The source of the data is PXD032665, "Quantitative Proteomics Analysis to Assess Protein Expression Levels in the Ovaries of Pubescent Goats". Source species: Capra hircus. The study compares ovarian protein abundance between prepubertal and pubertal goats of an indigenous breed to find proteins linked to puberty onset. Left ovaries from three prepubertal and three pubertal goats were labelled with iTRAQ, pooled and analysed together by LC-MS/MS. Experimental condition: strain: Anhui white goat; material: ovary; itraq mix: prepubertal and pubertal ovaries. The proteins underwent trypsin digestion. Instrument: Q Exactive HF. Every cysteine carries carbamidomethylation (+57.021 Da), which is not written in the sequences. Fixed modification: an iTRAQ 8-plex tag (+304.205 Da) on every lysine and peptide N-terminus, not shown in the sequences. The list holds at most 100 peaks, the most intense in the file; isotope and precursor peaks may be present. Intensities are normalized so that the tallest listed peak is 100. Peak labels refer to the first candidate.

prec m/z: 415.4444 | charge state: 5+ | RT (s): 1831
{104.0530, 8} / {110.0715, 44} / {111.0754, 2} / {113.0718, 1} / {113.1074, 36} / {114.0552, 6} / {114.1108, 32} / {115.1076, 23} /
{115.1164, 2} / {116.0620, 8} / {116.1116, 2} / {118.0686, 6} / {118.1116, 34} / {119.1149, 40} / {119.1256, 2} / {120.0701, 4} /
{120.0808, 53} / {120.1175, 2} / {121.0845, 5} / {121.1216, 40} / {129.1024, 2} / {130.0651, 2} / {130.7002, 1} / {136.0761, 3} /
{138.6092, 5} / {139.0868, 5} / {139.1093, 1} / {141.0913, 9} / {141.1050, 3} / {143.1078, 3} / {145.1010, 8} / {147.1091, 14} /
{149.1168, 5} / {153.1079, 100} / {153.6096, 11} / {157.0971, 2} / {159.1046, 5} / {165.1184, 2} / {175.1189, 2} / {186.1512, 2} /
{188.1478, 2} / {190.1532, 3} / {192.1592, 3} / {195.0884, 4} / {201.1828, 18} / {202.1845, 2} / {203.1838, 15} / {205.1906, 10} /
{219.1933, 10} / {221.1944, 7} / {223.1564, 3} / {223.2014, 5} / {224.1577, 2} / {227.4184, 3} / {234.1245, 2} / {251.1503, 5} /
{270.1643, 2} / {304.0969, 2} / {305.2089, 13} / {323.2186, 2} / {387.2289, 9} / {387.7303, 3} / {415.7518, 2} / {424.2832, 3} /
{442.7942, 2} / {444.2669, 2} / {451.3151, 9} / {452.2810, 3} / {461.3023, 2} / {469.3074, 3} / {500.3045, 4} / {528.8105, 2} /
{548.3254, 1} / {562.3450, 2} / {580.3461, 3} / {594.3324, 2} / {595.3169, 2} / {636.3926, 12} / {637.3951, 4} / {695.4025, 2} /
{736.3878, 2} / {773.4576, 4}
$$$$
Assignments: 104.0530 imm(M), 110.0715 imm(H), 111.0754 imm(H) isotope, 113.1074 tag reporter, 114.1108 tag reporter, 115.1076 tag reporter, 115.1164 tag reporter, 116.1116 tag reporter, 118.1116 tag reporter, 119.1149 tag reporter, 120.1175 tag reporter, 121.1216 tag reporter, 304.0969 internal-N[Deamidated]GM, 305.2089 tag ion, 387.2289 y4++, 387.7303 y4++ isotope, 424.2832 a1, 442.7942 b2++, 451.3151 y1, 452.2810 b1, 500.3045 b3++, 528.8105 b4++, 562.3450 y2-NH3, 594.3324 b5++, 595.3169 y8++, 636.3926 y3, 637.3951 y3 isotope, 736.3878 internal-KN[Deamidated]GM, 773.4576 y4
Rank 1: FKN[Deamidated]GMLHGQK
How sure: firm
Other contenders: none in contention
Mods: deamidation on N3
Formula: C72[13C]21H153N24[15N]3O23S
Calculated mass: 2072.1969 Da
Precursor error: -5.4 ppm
Intensity explained: 47%
Bonds covered: 8 of 9
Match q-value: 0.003
Taxon: Capra hircus
Precursor neutral mass: 2072.186 Da
Order not shown by the fragments: G8-Q9